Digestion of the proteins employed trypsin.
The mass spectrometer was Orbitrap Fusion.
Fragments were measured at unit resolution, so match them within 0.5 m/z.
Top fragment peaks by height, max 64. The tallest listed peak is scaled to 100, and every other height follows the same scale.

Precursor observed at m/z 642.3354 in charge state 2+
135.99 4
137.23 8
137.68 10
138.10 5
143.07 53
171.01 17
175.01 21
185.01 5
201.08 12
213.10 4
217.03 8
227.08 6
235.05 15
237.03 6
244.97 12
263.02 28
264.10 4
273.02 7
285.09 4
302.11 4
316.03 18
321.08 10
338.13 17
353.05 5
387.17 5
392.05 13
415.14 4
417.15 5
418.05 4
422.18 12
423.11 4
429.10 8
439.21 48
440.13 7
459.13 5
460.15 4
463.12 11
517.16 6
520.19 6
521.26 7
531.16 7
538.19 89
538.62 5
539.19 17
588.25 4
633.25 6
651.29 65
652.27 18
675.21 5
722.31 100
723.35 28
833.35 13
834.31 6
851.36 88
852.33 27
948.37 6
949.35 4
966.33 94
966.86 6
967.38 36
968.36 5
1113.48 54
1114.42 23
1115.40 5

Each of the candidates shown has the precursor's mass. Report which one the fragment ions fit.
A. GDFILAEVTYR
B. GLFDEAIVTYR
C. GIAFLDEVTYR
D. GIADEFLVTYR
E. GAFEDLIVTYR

B, i.e. GLFDEAIVTYR.

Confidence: secure, 99%
Fragment matches: 135.99 [imm(Y)]; 143.07 [a2]; 171.01 [b2]; 175.01 [y1]; 321.08 [y2-NH3]; 338.13 [y2]; 415.14 [b4-H2O]; 422.18 [y3-NH3]; 423.11 [y3-NH3+i]; 439.21 [y3]; 440.13 [y3+i]; 520.19 [y4-H2O]; 521.26 [y4-NH3]; 538.19 [y4]; 651.29 [y5]; 652.27 [y5+i]; 722.31 [y6]; 723.35 [y6+i]; 833.35 [y7-H2O]; 851.36 [y7]; 852.33 [y7+i]; 948.37 [y8-H2O]; 966.33 [y8]; 1113.48 [y9]; 1114.42 [y9+i]